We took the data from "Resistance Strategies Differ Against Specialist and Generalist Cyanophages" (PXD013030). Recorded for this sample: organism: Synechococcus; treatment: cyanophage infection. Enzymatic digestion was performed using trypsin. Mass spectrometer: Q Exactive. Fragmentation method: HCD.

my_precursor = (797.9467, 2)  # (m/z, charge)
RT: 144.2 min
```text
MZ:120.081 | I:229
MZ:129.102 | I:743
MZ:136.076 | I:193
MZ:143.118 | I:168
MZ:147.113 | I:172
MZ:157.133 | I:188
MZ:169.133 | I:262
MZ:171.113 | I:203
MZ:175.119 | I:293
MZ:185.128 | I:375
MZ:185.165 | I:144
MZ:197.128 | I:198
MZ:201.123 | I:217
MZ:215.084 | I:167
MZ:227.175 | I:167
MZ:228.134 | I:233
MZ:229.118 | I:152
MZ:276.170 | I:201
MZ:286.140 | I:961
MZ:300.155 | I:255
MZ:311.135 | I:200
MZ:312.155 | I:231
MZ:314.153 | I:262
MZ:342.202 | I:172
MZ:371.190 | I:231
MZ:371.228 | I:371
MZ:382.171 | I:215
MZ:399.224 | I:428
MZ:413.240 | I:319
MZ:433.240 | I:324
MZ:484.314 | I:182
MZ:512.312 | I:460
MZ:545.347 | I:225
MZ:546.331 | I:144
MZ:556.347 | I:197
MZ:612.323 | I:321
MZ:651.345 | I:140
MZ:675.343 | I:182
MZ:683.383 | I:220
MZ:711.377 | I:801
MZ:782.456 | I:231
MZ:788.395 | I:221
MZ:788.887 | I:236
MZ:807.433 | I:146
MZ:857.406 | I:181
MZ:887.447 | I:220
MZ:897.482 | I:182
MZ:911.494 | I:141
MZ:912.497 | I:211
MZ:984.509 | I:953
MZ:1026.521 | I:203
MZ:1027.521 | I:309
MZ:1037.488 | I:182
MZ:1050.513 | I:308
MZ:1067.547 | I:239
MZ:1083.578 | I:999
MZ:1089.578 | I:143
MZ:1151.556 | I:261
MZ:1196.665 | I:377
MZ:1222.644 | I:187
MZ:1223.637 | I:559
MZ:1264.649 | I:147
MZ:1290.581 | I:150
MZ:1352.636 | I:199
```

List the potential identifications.
VADLLVSDVHITANK
P(correct): 0.99
Alternatives: none

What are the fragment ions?
1083.578: y10; 286.140: b3; 984.509: y9; 129.102: y1-H2O; 512.312: b5; 399.224: b4; 1196.665: y11; 371.228: a4; 433.240: y4; 413.240: int(ADLL); 300.155: int(ADL); 782.456: y7; 683.383: y6; 912.497: b9; 171.113: b2; 897.482: y8; 484.314: a5; 342.202: int(DLL); 147.113: y1; 143.118: a2

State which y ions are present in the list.
y1, y4, y6, y7, y8, y9, y10 and y11.

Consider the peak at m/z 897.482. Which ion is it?
m/z 897.482: y8, the last 8 residues (DVHITANK), charge 1+.

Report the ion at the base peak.
The ion observed at m/z 1083.578 is y10. It represents the last 10 residues (VSDVHITANK), charge 1+.

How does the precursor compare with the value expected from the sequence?
Error +3.9 ppm vs. calculated m/z 797.9436.